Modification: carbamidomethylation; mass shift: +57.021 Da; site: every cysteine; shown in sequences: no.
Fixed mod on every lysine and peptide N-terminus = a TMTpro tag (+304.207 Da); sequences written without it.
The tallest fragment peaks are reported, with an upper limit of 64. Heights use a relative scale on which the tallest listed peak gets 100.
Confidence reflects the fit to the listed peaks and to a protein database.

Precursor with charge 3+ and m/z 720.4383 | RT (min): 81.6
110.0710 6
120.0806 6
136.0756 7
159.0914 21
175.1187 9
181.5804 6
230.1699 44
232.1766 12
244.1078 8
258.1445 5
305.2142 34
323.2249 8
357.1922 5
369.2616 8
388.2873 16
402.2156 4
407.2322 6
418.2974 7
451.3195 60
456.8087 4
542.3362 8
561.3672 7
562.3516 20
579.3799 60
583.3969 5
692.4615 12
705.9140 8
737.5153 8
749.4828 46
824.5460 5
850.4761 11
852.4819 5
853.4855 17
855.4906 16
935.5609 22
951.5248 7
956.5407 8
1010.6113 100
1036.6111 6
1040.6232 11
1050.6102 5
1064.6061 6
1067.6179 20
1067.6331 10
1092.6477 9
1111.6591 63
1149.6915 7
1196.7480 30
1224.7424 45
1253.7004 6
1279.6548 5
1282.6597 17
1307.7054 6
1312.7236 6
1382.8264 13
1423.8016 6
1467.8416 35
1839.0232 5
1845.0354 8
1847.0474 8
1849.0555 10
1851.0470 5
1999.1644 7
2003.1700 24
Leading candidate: KSADTLWGIQK - confident
Modifications: only the fixed ones
Bonds covered: 9 of 10
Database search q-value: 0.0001
Protein: L-lactate dehydrogenase A chain (Ldha, P06151)
Protein positions: 318-328
Assignments:
159.0914 → Imm-W
244.1078 → int(WG)
305.2142 → intact tag
357.1922 → int(LWG)
369.2616 → b1++
451.3195 → y1+
561.3672 → y2-H2O+
562.3516 → y2-NH3+
579.3799 → y2+
692.4615 → y3+
705.9140 → b7++
737.5153 → b1+
749.4828 → y4+
824.5460 → b2+
935.5609 → y5+
1010.6113 → b4+
1111.6591 → b5+
1149.6915 → y7+
1196.7480 → a6+
1224.7424 → b6+
1467.8416 → b8+

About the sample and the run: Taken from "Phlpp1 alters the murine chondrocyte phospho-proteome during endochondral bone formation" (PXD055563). This sample is of Mus musculus origin. Sample conditions: material: chondrocytes; extract: total protein (unenriched); fraction: 07. The digest was prepared with trypsin. Spectra were acquired on Orbitrap Fusion Lumos.